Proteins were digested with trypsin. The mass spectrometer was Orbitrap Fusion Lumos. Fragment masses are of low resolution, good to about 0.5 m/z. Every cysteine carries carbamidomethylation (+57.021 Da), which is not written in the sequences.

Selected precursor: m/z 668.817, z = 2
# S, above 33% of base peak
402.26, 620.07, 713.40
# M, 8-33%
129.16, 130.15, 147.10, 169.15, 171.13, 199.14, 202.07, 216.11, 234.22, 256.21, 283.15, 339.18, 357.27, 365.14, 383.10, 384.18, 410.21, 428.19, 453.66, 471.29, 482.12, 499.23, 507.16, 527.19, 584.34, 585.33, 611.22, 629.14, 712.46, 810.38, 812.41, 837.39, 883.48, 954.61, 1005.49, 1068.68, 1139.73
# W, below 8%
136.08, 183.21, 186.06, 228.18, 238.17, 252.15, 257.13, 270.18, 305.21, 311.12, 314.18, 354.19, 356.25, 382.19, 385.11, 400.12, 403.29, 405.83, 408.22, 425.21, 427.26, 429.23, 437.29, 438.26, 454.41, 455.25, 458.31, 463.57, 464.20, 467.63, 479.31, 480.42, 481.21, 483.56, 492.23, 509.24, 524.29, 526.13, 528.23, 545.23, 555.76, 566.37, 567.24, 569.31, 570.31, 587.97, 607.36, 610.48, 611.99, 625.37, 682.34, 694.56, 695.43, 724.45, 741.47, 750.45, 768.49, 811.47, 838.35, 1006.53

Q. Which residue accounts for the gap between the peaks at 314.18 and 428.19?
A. For a gap of 114.01, the match is asparagine (N), with residue mass 114.04.

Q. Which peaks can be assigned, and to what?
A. 147.10 is y1 +K; 234.22 is y2 +S; 305.21 is y3 +A; 402.26 is y4 +P; 569.31 is y5 +S(ph); 682.34 is y6 +L; 810.38 is y7 +K; 455.25 is y8^2 +V; 555.76 is y10^2 +SN; 314.18 is b3 +(pyro)-QDS; 428.19 is b4 +N; 527.19 is b5 +V; 768.49 is b7 +KL; 129.16 is y1-18; 216.11 is y2-18; 471.29 is y5-98; 584.34 is y6-98; 712.46 is y7-98; 410.21 is b4-18; 509.24 is b5-18; 750.45 is b7-18; 837.39 is b8-98; 199.14 is a2; 400.12 is a4; 499.23 is a5; 1005.49 is b10-98 or y9-18; 620.07 is precursor-98^2; 403.29 is y4 isotope; 429.23 is b4 isotope; 528.23 is b5 isotope; 585.33 is y6-98 isotope; 838.35 is b8-98 isotope

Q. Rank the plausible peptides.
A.
#1 (pyro)-QDSNVKLS(ph)PASK (prob. 0.99)

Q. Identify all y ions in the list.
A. y1, y2, y3, y4, y5, y6, y7, y8 and y10.